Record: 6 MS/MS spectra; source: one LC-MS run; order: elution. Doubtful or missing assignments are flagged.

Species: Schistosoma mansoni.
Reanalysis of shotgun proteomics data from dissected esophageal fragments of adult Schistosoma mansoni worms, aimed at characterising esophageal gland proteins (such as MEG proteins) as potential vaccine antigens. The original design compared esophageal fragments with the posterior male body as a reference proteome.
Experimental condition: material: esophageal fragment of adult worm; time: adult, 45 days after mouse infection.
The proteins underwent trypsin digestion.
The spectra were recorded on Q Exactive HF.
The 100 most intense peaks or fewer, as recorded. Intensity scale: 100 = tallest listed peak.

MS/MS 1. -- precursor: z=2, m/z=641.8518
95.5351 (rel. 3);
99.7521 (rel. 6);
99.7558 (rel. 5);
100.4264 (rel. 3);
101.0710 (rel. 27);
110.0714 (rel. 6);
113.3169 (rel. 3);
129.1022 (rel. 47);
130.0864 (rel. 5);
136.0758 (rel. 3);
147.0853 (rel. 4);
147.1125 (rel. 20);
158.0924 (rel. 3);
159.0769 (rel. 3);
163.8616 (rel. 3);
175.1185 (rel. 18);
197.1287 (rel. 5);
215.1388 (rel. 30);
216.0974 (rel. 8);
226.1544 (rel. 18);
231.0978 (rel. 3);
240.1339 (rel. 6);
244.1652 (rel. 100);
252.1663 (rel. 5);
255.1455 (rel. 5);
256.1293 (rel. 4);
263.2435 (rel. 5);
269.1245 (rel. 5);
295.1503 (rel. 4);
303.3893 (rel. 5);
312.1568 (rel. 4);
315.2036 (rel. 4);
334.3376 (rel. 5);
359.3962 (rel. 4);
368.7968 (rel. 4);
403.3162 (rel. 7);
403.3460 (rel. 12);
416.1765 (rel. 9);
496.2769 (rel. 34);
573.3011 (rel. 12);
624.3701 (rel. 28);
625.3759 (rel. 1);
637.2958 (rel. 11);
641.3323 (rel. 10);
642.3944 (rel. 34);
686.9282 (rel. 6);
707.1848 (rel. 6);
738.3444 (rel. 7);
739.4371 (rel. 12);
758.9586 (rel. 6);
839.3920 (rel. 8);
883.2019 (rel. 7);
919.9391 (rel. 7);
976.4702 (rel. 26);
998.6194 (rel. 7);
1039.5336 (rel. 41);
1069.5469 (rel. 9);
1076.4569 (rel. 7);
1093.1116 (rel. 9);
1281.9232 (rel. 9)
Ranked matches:
  ASQEKPGLLDPK | 0.75
Annotated peaks: 101.0710 -> immonium Q, 129.1022 -> y1-H2O, 130.0864 -> y1-NH3, 147.1125 -> y1, 159.0769 -> b2, 226.1544 -> y2-H2O, 244.1652 -> y2, 269.1245 -> b3-H2O, 312.1568 -> b6-H2O++, 416.1765 -> b4, 496.2769 -> PGLLD internal, 624.3701 -> y6-H2O, 625.3759 -> y6-H2O 13C, 739.4371 -> y7, 1039.5336 -> b10

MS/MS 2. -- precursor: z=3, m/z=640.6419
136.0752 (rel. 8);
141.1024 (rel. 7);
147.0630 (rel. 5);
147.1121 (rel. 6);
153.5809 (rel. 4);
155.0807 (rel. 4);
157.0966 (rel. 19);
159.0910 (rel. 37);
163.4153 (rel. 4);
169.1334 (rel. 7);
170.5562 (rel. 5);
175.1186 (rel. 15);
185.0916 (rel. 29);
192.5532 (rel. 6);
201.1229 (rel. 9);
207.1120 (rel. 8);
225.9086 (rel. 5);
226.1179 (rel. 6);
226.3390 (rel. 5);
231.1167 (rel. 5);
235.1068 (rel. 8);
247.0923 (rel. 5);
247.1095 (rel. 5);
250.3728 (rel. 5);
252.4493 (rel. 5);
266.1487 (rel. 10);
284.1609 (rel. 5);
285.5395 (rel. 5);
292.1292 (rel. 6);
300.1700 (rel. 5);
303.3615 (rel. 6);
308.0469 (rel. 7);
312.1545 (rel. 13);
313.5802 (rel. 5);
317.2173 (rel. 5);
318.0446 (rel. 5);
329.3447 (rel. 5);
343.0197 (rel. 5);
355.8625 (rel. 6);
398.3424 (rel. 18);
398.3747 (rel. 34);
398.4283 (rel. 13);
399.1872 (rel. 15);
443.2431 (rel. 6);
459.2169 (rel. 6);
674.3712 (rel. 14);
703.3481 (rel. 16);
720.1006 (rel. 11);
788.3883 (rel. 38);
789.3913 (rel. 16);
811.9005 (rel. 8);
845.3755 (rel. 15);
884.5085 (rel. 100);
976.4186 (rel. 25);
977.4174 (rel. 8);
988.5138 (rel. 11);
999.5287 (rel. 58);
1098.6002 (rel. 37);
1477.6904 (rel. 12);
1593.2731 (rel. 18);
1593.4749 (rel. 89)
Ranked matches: not identified

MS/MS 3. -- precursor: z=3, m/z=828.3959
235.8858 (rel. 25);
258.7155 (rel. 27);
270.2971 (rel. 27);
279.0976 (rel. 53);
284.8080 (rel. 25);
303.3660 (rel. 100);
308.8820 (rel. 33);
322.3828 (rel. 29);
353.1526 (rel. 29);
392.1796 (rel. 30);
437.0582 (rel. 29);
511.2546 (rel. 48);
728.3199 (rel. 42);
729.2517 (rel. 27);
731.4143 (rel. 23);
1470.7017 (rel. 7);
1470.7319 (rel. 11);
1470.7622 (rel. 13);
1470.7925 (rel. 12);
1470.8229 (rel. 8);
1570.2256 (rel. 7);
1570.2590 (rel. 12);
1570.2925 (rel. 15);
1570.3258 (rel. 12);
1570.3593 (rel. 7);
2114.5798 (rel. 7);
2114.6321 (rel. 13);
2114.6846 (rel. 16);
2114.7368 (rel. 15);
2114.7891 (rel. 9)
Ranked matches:
  YDLFVGSQATNFGEILTNHDEL | 0.60
Annotated peaks: 279.0976 -> b2, 392.1796 -> b3, 728.3199 -> y6

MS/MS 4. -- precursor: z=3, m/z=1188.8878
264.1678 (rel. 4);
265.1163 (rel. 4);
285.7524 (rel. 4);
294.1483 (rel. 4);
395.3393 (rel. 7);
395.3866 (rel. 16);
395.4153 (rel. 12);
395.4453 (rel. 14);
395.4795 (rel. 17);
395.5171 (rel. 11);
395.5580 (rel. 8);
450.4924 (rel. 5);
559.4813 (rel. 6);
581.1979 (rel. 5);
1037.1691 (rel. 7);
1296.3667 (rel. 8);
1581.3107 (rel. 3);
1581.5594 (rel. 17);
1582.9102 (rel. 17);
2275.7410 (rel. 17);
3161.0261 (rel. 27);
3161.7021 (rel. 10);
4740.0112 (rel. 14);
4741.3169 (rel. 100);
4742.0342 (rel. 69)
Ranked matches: no confident match

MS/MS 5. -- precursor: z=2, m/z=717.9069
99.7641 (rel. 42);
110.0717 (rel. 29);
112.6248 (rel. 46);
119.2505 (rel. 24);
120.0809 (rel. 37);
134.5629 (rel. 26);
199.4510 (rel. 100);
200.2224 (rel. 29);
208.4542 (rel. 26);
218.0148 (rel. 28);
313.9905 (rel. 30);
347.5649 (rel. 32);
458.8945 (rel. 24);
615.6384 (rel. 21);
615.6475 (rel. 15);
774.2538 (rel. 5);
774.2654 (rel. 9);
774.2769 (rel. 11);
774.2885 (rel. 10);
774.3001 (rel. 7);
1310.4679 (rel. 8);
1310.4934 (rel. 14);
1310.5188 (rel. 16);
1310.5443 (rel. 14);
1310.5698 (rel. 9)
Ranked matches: unassigned

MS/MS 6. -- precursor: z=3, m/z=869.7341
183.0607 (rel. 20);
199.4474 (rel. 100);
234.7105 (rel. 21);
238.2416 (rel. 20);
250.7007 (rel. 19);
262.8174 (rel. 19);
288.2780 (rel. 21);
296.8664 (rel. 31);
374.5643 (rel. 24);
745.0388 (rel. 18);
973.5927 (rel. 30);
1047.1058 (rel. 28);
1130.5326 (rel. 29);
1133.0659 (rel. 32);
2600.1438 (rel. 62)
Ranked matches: no confident match